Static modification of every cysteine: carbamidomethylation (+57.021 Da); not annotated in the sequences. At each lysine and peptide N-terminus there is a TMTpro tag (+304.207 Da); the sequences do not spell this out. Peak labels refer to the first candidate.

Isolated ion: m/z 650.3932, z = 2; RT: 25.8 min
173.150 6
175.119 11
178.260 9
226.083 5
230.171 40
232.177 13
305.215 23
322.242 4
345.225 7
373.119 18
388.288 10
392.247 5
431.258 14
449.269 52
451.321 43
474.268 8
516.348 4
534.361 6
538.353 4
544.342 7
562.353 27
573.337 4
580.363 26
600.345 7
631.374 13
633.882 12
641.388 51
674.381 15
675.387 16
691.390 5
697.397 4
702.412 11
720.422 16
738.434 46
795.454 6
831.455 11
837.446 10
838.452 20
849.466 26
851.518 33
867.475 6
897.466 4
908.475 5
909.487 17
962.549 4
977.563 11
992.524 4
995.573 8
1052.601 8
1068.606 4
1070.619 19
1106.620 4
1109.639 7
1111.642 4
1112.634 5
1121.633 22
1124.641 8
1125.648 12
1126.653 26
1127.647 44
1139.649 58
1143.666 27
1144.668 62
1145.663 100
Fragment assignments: 305.215 (intact tag) | 451.321 (y1) | 534.361 (a3) | 544.342 (b3-H2O) | 562.353 (b3) | 580.363 (y2) | 641.388 (p-H2O^2) | 702.412 (b5-H2O) | 720.422 (b5) | 738.434 (y4) | 795.454 (y5) | 831.455 (b6-H2O) | 849.466 (b6)
Possible identities:
1. ISGASEK	about even

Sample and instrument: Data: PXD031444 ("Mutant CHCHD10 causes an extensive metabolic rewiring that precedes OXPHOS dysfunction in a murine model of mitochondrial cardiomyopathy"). Sampled organism(s): Mus musculus. The sample: material: heart. Enzyme: trypsin. Note that the data were acquired on Orbitrap Fusion Lumos with HCD fragmentation.